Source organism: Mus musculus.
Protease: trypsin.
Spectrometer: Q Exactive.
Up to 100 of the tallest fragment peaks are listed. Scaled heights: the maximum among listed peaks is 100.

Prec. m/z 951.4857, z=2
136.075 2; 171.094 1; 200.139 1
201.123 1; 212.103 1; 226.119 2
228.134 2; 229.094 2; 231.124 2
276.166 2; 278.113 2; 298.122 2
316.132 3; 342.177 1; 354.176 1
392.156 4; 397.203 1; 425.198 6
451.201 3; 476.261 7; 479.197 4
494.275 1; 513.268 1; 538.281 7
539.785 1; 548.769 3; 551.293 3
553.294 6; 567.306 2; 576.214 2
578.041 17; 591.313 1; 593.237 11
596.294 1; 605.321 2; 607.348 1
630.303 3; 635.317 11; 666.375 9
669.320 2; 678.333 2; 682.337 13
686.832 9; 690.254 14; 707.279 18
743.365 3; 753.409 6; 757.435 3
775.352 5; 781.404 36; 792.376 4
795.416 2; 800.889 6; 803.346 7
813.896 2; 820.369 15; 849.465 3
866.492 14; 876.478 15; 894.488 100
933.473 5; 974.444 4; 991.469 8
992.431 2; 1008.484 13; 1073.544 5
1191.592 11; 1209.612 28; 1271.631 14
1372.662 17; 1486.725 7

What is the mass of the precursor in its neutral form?
Multiplying (m/z − 1.00728) by 2 gives a neutral mass of 1900.957 Da.

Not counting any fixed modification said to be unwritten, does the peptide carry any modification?
No, none to report.

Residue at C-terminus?
L/I, that is, leucine or isoleucine.

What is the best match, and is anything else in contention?
DLKHGMVIPSMYNNLGL
P(correct): 99%

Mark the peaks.
imm Y (136.075), int. NL-CO (200.139), a2 (201.123), int. NL (228.134), int. NN (229.094), int. YN (278.113), int. PSM-H2O (298.122), int. PSM (316.132), int. NNL (342.177), int. YNN (392.156), int. HGMV (425.198), b4-H2O (476.261), int. PSMY (479.197), b4 (494.275), y5-NH3 (513.268), b10++ (539.785), b5 (551.293), int. PSMYN (593.237), b11++ (605.321), b12-NH3++ (678.333), b6 (682.337), b12++ (686.832), int. PSMYNN (707.279), a7 (753.409), b7 (781.404), b14-NH3++ (792.376), b14++ (800.889), a8 (866.492), b8-H2O (876.478), b8 (894.488), y9-NH3 (991.469), y9 (1008.484), b11-H2O (1191.592), b11 (1209.612), b12 (1372.662), b13 (1486.725)

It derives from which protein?
Periostin (Postn, Q62009), residues 180 to 196.

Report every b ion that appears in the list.
b4, b5, b6, b7, b8, b10, b11, b12, b13 and b14.

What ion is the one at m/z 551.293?
The signal at m/z 551.293 corresponds to b5, namely the first 5 residues (DLKHG), charge 1+.